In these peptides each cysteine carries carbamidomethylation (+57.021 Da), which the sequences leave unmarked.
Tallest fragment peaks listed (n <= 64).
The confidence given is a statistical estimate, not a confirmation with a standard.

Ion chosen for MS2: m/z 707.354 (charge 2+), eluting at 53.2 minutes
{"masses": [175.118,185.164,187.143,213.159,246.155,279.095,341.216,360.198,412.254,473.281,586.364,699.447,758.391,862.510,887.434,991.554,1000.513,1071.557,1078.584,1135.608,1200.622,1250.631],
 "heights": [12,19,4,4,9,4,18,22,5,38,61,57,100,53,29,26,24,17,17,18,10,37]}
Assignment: YDGSEYLLLNAR
Reliability: 99%
Intensity explained: 64%
Backbone bonds with an ion: 11 of 11
Neutral mass: 1412.693 Da
Annotation: y1 +R = 175.118, y2 +A = 246.155, y3 +N = 360.198, y4 +L = 473.281, y5 +L = 586.364, y6 +L = 699.447, y7 +Y = 862.510, y8 +E = 991.554, y9 +S = 1078.584, y10 +G = 1135.608, y11 +D = 1250.631, b2 +YD = 279.095, LLN internal = 341.216, LLNA internal = 412.254

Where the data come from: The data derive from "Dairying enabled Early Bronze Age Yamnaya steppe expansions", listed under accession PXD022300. Sample details: organism: Homo sapiens; material: dental calculus (ancient). Proteolytic enzyme: trypsin. Spectra from Q Exactive HF.